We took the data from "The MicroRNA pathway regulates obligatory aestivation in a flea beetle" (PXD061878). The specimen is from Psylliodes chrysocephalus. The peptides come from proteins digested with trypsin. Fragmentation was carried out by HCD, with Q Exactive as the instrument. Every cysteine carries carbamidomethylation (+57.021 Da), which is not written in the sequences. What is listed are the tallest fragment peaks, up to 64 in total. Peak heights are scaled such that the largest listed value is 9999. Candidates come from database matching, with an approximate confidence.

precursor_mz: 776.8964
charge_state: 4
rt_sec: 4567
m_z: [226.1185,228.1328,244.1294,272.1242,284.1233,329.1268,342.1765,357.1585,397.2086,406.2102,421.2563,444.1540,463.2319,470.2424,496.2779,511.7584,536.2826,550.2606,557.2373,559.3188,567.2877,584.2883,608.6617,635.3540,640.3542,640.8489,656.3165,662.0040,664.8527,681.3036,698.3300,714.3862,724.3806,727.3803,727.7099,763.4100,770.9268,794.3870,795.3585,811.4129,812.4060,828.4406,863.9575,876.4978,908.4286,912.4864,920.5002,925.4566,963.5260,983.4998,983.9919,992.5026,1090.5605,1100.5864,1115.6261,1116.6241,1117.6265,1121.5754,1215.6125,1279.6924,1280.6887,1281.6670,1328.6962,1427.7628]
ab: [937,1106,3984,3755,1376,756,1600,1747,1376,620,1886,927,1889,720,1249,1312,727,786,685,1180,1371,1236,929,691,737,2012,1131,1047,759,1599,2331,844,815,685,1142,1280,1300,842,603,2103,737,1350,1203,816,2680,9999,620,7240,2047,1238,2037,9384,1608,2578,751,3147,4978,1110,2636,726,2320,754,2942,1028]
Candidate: LGGNPQMINPVCPADLVIDHSIQVDFVR
Est. probability: 99%
Calculated monoisotopic mass: 3103.5583 Da
Error: -0.6 ppm
Protein match: Cytoplasmic aconitate hydratase (PSYICH_LOCUS13773, A0A9P0DBD9)
Protein's organism: Psylliodes chrysocephalus
Order not fixed by the main ion series: L1-G3, P5-Q6, P10-V11, F26-R28
Assigned peaks: internal PQ (226.1185) | b3 (228.1328) | internal PAD (284.1233) | internal CPA (329.1268) | b4 (342.1765) | internal PQM (357.1585) | internal PADL (397.2086) | y3 (421.2563) | internal CPAD (444.1540) | internal PQMI (470.2424) | internal PADLV (496.2779) | y4 (536.2826) | b6-NH3 (550.2606) | b6 (567.2877) | internal PQMIN (584.2883) | y16(3+) (608.6617) | y5 (635.3540) | y17(3+) (662.0040) | y11(2+) (664.8527) | b7-NH3 (681.3036) | b7 (698.3300) | y12(2+) (714.3862) | y19(3+) (727.3803) | y19(3+) 13C (727.7099) | y6 (763.4100) | y13(2+) (770.9268) | b8-NH3 (794.3870) | b8 (811.4129) | y14(2+) (828.4406) | y15(2+) (863.9575) | y7 (876.4978) | b9-NH3 (908.4286) | y16(2+) (912.4864) | b9 (925.4566) | y8 (963.5260) | y17-H2O(2+) (983.4998) | y17-NH3(2+) (983.9919) | y17(2+) (992.5026) | y19(2+) (1090.5605) | y9 (1100.5864) | b11 (1121.5754) | y10 (1215.6125) | y11 (1328.6962) | y12 (1427.7628)